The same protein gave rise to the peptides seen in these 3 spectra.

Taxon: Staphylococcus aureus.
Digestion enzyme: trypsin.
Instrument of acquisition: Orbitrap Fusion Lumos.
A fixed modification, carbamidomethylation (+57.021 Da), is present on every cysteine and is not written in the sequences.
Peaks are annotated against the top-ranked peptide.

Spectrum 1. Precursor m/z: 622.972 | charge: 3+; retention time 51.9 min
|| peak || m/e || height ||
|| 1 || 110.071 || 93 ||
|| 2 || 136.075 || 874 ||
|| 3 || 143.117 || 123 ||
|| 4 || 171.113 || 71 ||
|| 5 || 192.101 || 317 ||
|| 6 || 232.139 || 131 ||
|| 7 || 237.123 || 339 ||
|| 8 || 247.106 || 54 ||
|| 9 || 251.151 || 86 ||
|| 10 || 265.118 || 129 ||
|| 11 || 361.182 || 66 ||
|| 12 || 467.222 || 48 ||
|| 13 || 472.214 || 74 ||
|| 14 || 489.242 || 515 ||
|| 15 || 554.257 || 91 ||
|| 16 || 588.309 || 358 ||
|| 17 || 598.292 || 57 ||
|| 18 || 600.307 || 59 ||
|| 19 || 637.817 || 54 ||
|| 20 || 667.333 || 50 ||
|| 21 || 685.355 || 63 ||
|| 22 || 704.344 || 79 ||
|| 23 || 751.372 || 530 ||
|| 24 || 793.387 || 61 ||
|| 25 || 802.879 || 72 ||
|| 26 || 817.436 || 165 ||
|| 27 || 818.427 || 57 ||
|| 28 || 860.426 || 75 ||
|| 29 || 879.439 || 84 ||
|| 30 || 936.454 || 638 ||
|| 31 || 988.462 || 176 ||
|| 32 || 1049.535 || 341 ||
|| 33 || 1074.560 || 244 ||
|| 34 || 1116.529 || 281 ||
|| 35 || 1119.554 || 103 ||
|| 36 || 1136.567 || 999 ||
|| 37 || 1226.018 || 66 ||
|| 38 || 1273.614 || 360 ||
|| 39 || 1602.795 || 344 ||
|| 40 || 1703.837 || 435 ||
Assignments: 110.071 imm H; 136.075 imm Y; 143.117 int. LG-CO; 171.113 int. LG; 232.139 y2; 237.123 a2; 247.106 b2-H2O; 251.151 int. LH; 265.118 b2; 361.182 y3; 467.222 int. TDLH; 472.214 y4-NH3; 489.242 y4; 588.309 y5; 685.355 y12-NH3(2+); 751.372 y6; 793.387 y14-NH3(2+); 879.439 y7; 936.454 y8; 988.462 b9; 1049.535 y9; 1116.529 b10; 1119.554 y10-NH3; 1136.567 y10; 1273.614 y11; 1602.795 y14; 1703.837 y15
Suggested sequence: YTTDLHSLGQYVQEGR
Estimated confidence: confident

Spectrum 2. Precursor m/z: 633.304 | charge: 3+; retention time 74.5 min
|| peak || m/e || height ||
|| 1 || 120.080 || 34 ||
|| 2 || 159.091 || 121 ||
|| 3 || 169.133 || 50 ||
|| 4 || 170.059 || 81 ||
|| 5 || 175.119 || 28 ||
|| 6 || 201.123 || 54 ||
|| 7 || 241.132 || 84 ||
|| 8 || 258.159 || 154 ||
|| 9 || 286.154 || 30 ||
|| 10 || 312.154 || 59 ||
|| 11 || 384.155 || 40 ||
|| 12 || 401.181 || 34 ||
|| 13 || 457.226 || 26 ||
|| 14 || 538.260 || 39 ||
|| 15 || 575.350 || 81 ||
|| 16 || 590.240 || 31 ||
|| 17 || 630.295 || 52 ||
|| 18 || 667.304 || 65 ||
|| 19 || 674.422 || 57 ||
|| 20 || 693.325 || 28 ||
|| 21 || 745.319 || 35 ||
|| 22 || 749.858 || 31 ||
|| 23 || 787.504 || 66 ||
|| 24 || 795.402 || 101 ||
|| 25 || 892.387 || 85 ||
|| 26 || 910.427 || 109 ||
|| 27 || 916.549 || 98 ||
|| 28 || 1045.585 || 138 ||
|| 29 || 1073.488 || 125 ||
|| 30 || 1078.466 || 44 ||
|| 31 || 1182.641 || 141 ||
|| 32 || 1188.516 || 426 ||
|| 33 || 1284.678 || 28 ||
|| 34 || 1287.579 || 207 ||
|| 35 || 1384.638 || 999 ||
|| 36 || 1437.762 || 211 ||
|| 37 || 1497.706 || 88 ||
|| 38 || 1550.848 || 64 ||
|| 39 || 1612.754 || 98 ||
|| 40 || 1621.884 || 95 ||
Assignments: 120.080 imm F; 159.091 imm W; 175.119 y1; 258.159 a2; 286.154 b2; 312.154 int. PVD; 401.181 b3; 538.260 y4; 667.304 y5; 795.402 y6; 910.427 y7; 1073.488 y8; 1188.516 y9; 1287.579 y10; 1384.638 y11; 1497.706 y12; 1612.754 y13
Suggested sequence: WVDLPVDYDKEEFSR
Estimated confidence: confident

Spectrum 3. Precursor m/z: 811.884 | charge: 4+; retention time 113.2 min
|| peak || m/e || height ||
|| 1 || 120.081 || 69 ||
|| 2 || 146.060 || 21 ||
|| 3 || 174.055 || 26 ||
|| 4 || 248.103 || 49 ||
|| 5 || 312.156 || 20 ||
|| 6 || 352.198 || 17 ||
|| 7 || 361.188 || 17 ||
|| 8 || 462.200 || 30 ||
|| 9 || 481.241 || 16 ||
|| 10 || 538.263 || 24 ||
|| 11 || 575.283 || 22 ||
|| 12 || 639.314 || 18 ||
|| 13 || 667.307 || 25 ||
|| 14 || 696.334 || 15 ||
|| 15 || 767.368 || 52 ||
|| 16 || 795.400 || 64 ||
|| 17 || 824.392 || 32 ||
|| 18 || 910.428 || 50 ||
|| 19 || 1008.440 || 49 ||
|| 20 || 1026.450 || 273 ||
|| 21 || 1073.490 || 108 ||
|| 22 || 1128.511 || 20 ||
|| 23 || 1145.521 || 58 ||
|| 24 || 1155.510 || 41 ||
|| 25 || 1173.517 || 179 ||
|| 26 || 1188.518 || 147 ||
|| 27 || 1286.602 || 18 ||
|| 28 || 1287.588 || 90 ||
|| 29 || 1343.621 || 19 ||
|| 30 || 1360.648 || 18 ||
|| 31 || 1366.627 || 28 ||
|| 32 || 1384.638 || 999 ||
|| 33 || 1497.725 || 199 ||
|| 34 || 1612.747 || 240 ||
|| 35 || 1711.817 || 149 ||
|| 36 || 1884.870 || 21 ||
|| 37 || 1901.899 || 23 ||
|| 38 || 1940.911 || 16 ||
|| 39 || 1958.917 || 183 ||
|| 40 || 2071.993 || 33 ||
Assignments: 120.081 imm F; 248.103 int. GW(kyn); 312.156 int. PVD; 352.198 b3; 361.188 int. LGW(kyn); 462.200 int. GW(kyn)VD; 481.241 b4; 538.263 b5; 639.314 b6; 667.307 y5; 696.334 b7; 767.368 b8; 795.400 y6; 824.392 b9; 910.428 y7; 1008.440 b11-H2O; 1026.450 b11; 1073.490 y8; 1145.521 a12; 1155.510 b12-H2O; 1173.517 b12; 1188.518 y9; 1286.602 b13; 1287.588 y10; 1343.621 b14; 1366.627 y11-H2O; 1384.638 y11; 1497.725 y12; 1612.747 y13; 1711.817 y14; 1884.870 y15-NH3; 1901.899 y15; 1940.911 y16-H2O; 1958.917 y16; 2071.993 y17
Suggested sequence: TIHEGTGAGSDFLGW(kyn)VDLPVDYDKEEFSR
Estimated confidence: probable

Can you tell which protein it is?
Glucose-6-phosphate isomerase (pgi, P64194).

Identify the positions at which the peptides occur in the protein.
TIHEGTGAGSDFLGWVDLPVDYDKEEFSR (33-61), WVDLPVDYDKEEFSR (47-61), YTTDLHSLGQYVQEGR (301-316).

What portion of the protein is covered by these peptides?
10% of the protein: 45 of 443 residues.